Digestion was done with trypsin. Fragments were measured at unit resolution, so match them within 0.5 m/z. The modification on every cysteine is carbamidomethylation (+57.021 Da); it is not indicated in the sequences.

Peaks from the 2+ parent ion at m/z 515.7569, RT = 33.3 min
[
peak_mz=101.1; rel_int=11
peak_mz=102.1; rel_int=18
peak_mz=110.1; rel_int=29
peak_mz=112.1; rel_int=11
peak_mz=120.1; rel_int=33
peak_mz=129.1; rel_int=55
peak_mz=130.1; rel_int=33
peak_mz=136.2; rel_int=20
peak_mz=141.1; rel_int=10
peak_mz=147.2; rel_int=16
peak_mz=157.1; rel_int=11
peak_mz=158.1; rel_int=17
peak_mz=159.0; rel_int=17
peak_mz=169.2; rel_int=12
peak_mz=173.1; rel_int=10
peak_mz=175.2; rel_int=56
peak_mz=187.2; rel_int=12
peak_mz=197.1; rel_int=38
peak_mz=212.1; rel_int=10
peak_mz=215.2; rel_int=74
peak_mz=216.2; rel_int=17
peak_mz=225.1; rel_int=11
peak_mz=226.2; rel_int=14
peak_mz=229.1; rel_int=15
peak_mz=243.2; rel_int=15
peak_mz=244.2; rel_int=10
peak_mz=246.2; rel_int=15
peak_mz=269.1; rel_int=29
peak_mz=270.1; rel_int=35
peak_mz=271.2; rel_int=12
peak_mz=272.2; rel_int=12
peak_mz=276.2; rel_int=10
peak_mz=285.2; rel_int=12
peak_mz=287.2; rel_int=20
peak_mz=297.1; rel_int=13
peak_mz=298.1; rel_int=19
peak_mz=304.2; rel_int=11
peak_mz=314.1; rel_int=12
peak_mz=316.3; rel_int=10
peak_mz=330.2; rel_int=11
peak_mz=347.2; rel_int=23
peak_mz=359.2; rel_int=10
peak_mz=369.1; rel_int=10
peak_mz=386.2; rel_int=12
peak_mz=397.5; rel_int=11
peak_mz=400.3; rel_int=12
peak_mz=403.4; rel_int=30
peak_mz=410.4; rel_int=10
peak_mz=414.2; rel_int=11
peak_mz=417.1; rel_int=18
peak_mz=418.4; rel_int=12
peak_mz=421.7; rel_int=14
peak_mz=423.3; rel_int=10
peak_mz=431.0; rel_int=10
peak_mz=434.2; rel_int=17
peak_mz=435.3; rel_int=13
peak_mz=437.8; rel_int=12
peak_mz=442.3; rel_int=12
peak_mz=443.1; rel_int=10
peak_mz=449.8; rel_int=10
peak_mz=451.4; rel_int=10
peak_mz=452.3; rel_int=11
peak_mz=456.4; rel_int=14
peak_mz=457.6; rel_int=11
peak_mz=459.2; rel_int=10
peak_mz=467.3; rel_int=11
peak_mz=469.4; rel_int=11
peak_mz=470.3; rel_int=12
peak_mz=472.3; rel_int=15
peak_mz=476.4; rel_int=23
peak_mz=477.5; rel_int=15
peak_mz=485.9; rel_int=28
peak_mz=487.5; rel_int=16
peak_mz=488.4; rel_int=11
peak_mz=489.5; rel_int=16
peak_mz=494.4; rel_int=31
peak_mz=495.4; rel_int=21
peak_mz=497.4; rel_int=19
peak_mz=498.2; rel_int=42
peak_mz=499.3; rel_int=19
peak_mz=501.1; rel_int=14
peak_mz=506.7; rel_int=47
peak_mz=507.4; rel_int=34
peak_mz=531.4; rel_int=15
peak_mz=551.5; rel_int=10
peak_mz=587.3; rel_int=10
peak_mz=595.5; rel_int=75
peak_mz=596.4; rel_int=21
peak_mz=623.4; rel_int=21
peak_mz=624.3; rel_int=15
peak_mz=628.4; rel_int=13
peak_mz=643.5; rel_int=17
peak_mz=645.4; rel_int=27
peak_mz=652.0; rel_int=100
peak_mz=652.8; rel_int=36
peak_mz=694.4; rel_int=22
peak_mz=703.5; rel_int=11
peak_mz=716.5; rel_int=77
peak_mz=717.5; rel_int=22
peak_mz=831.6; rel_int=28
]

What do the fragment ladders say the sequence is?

Precursor m/z 515.7569 at 2+ works out to 1029.499 Da neutral mass.

y ladder, starting at 19.018 for water plus a proton, read from the C-terminus:
y1 175.2: +156.2 = R
y2 304.2: +129.0 = E
y3 417.1: +112.9 = L/I
y4 531.4: +114.3 = N
y5 645.4: +114.0 = N
y6 716.5: +71.1 = A
Last y ion to MH+: 314.0 = a mass that would fit K/Q + W

These singly charged ions give only part of the sequence: [314.0 Da]ANNLER. Any L could be I.

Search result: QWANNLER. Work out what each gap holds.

314.0 Da is QW, whose residues add up to 314.138.
Peptide mass: 1029.499 Da (calculated).

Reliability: confident
Marked peaks:
101.1 a1
159.0 imm. W
175.2 y1
287.2 a2 or y2-17
297.1 b2-18
298.1 b2-17
304.2 y2
386.2 b3
417.1 y3
506.7 p-18(2+)
531.4 y4
645.4 y5
716.5 y6
717.5 y6 isotope